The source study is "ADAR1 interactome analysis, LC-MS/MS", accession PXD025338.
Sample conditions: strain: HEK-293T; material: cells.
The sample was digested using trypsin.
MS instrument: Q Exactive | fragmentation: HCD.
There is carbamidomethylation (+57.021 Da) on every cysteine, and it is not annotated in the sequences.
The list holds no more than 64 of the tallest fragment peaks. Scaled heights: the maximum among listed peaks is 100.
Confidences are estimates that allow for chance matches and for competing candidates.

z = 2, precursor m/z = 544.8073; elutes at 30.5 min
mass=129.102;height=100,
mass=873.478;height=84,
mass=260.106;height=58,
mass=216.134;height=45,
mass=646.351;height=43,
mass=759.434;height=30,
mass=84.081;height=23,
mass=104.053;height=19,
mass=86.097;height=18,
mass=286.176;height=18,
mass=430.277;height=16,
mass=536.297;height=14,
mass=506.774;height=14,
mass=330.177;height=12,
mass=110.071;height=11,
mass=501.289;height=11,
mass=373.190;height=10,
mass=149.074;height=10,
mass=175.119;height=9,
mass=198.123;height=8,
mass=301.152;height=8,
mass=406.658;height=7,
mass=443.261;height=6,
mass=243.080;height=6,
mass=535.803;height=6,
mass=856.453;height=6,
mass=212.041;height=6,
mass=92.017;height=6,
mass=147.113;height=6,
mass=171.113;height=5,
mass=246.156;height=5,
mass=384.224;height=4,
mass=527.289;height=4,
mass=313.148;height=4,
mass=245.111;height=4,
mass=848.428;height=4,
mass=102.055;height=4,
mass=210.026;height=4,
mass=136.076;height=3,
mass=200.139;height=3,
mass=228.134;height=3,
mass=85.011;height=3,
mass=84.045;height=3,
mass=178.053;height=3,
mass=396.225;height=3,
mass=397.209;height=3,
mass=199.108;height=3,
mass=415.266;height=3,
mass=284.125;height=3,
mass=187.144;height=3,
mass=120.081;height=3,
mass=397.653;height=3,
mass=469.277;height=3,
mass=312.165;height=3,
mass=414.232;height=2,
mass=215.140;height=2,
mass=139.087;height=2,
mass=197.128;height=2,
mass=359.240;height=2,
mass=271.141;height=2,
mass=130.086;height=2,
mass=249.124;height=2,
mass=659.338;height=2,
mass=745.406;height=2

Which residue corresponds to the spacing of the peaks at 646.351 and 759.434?
Subtraction gives 113.083, which matches the residue mass of leucine or isoleucine (L/I) (113.084).

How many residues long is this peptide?
A total of 10 residues.

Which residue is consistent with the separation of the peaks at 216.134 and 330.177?
A residue mass of 114.043, that of asparagine (N), matches the observed gap of 114.043.

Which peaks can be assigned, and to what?
* 175.119 = y1
* 246.156 = y2
* 359.240 = y3
* 430.277 = y4
* 646.351 = y6
* 759.434 = y7
* 873.478 = y8
* 501.289 = y9²⁺
* 216.134 = b2
* 330.177 = b3
* 443.261 = b4
* 659.338 = b6
* 856.453 = y8-NH3
* 198.123 = b2-H2O
* 199.108 = b2-NH3
* 312.165 = b3-H2O
* 313.148 = b3-NH3
* 415.266 = a4
* 535.803 = prec-H2O²⁺
* 536.297 = prec-NH3²⁺
* 187.144 = LT-CO internal
* 197.128 = LT-H2O internal
* 200.139 = NL-CO internal
* 215.140 = LT internal
* 228.134 = NL internal
* 84.081 = imm(K-NH3)
* 86.097 = imm(L/I)

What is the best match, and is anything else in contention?
SKNLTDAIAR
Confidence: firm

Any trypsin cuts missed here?
Missed after K2; count 1.